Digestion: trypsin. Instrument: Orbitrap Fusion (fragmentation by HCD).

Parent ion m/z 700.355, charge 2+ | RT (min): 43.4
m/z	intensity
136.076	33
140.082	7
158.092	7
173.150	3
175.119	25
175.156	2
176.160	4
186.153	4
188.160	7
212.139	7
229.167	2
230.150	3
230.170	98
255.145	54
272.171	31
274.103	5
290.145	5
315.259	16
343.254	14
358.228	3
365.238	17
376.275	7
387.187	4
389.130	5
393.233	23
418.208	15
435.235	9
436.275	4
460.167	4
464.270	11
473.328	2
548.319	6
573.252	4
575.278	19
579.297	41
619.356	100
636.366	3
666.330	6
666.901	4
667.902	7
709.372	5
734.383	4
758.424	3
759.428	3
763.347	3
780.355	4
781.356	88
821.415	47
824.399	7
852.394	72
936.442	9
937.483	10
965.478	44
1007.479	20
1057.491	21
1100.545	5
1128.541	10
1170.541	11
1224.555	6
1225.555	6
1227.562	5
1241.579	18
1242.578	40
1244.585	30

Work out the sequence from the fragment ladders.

The precursor is at m/z 700.355, its charge is 2+, and its neutral mass is 1398.695 Da.

y series read C-terminus first; origin at water plus a proton (19.018):
y1 175.119: +156.101 = R
y2 272.171: +97.052 = P
y3 435.235: +163.064 = Y
y4 548.319: +113.084 = L/I
y5 619.356: +71.037 = A
y6 734.383: +115.027 = D
y7 821.415: +87.032 = S
y8 936.442: +115.027 = D
y9 1007.479: +71.037 = A
Taking the last y ion from MH+ leaves 392.22 = Y with the terminal +229.16

Starting from a proton (1.007), the b series reads from the N-terminus:
b1 393.233: +392.226 = Y with the terminal +229.16
b2 464.270: +71.037 = A
b3 579.297: +115.027 = D
b4 666.330: +87.033 = S
b5 781.356: +115.026 = D
b6 852.394: +71.038 = A
b7 965.478: +113.084 = L/I
b8 1128.541: +163.063 = Y
What remains between the final b ion and the whole peptide (MH+, less water)? 253.15 = a mass that would fit P + R

The peptide comes out as (+229.16)-YADSDALYPR, calculated mass 1398.698 Da. Caveat: nothing in these steps tells L from I.

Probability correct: 0.99
Labelled peaks: imm. Y at 136.08, y1-NH3 at 158.09, y1 at 175.12, tag ion at 230.17, y2-NH3 at 255.15, y2 at 272.17, internal ADS at 274.10, a1 at 365.24, internal SDAL at 387.19, internal ADSD at 389.13, b1 at 393.23, y3-NH3 at 418.21, y3 at 435.24, a2 at 436.28, b2 at 464.27, y4 at 548.32, b3 at 579.30, y5 at 619.36, b4 at 666.33, y6 at 734.38, b5-H2O at 763.35, b5 at 781.36, y7 at 821.42, a6 at 824.40, b6 at 852.39, y8 at 936.44, a7 at 937.48, b7 at 965.48, y9 at 1007.48, a8 at 1100.55, b8 at 1128.54